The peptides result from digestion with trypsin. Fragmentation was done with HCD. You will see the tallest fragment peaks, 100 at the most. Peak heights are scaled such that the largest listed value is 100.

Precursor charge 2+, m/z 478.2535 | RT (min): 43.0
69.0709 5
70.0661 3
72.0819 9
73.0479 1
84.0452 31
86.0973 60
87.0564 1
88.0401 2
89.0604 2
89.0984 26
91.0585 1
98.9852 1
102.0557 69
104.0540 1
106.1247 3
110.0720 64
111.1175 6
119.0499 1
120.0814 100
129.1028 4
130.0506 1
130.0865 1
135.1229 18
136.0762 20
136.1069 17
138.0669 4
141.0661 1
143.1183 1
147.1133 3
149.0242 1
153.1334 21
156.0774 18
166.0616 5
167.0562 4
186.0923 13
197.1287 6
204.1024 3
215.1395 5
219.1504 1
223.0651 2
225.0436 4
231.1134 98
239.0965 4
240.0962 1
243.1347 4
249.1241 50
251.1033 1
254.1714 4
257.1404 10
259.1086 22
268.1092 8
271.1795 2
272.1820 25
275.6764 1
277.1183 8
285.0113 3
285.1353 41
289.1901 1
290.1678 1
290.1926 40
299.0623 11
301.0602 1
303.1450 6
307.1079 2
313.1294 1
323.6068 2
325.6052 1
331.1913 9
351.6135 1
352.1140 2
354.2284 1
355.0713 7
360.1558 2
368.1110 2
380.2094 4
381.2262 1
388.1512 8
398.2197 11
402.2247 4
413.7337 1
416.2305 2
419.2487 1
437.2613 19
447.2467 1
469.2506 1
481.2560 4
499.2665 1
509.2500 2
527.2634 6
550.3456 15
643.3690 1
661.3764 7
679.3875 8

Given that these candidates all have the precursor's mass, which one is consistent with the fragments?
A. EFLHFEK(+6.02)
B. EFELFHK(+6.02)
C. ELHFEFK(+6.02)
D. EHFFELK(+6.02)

EFELFHK(+6.02), listed as B.

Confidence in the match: confident
What each peak is: 153.1334 -> y1, 290.1926 -> y2, 437.2613 -> y3, 550.3456 -> y4, 275.6764 -> y4++, 679.3875 -> y5, 413.7337 -> y6++, 277.1183 -> b2, 135.1229 -> y1-H2O, 136.1069 -> y1-NH3, 272.1820 -> y2-H2O, 419.2487 -> y3-H2O, 661.3764 -> y5-H2O, 331.1913 -> y5-H2O++, 259.1086 -> b2-H2O, 388.1512 -> b3-H2O, 102.0557 -> a1, 249.1241 -> a2, 469.2506 -> p-H2O++, 215.1395 -> internal EL-CO, 243.1347 -> internal EL, 257.1404 -> internal FH-CO, 285.1353 -> internal FH, 398.2197 -> internal LFH, 527.2634 -> internal ELFH, 84.0452 -> immonium E-H2O, 86.0973 -> immonium L/I, 110.0720 -> immonium H, 120.0814 -> immonium F